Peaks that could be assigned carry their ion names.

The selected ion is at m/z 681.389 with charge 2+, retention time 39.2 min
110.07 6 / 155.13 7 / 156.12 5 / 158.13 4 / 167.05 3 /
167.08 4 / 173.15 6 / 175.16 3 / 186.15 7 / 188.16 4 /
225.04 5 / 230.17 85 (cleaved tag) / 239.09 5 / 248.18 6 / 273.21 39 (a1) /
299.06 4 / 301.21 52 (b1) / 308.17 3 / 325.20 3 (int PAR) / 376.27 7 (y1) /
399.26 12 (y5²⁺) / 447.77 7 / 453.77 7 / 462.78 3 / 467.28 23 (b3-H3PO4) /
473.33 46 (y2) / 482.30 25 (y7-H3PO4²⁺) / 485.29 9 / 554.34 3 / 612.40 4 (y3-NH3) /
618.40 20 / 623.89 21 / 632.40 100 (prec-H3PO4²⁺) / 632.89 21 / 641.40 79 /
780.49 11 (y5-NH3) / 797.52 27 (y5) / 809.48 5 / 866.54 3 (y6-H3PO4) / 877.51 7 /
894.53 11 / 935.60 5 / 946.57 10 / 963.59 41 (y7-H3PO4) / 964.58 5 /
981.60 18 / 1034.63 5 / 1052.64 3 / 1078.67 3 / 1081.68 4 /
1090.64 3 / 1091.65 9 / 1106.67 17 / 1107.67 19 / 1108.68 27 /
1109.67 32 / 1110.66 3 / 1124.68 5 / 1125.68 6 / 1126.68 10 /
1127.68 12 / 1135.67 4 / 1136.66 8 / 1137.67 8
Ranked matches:
  [TMT6plex]-APS[Phospho]PARPK[TMT6plex], 0.99
PTMs: a TMT 6/10/11-plex tag on the N-terminus, phosphorylation on S3 and a TMT 6/10/11-plex tag on K8; Cleavages seen: 4 of 7; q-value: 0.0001; Protein: Microtubule cross-linking factor 2 (MTCL2, O94964); Observed mass: 1360.763 Da

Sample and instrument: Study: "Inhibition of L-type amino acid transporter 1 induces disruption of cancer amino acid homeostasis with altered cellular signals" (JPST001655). Sample organism: Homo sapiens. The sample: material: biliary tract cancer cells; strain: KKU-100; time: 15 min; extract: Fe(III)-IMAC phosphopeptide enrichment. The proteins were cleaved with trypsin. Instrument = Q Exactive.